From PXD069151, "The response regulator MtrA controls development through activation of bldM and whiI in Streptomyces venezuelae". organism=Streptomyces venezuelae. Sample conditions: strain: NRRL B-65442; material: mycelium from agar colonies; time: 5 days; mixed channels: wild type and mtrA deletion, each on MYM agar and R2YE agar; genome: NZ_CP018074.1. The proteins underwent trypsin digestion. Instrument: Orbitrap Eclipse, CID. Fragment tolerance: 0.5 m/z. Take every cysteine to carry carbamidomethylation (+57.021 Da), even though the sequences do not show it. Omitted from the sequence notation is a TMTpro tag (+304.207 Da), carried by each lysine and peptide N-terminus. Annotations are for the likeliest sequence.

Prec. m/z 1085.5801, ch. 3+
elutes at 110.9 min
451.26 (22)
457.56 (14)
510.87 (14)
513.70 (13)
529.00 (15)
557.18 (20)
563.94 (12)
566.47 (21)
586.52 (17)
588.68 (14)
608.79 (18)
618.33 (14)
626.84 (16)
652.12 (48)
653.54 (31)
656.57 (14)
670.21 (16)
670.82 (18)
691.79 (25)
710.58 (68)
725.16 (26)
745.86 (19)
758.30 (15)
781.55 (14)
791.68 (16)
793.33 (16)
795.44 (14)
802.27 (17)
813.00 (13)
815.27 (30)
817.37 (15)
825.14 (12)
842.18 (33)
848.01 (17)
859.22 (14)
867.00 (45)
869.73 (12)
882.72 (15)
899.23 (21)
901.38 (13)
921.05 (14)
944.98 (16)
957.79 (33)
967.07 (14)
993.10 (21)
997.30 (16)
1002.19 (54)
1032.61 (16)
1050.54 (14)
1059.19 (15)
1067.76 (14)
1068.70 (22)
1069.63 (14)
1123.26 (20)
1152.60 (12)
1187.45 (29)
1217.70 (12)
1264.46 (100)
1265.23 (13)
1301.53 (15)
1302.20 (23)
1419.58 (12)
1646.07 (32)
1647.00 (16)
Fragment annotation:
y2	566.47
y3	653.54
y4	710.58
y5	781.55
y6	882.72
b16-H2O 2+	957.79
b17 2+	1002.19
y8	1068.70
y8 iso1	1069.63
b21 2+	1187.45
b8	1217.70
b23-H2O 2+	1264.46
b12	1646.07
b12 iso1	1647.00
Likeliest peptide: QAEITQEISEIVGGTAALADATAGSDK
Conf.: 90%
PTMs: only the fixed ones | Molecular formula: C126[13C]14H234N32[15N]4O51 | Calculated monoisotopic mass: 3253.7175 Da | Precursor error: +0.3 ppm | Cleavages seen: 9 of 26 | Protein: ATP synthase gamma chain (atpG, A0A5P2BMB3) | Residues: 280-306 | Organism: Streptomyces venezuelae | Neutral mass: 3253.718 Da